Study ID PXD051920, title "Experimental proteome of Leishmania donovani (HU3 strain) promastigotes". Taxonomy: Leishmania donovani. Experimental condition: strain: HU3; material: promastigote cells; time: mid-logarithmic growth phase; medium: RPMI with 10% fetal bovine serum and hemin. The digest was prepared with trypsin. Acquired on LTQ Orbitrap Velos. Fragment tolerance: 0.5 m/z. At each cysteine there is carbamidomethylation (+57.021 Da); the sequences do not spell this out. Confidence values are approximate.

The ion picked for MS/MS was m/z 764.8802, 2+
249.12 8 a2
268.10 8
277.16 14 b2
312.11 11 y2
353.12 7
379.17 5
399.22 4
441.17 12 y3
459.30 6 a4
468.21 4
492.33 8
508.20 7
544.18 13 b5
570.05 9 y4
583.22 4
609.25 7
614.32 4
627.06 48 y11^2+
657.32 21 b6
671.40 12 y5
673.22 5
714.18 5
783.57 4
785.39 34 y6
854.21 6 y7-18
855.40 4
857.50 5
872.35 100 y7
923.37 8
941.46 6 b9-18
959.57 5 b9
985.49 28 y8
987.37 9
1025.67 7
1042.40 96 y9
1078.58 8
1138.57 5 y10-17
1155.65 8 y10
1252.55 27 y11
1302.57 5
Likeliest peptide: FEPIGLSNTEEHR
Reliability: 99%
Calculated mass: 1527.7318 Da | Cleavages seen: 10 of 12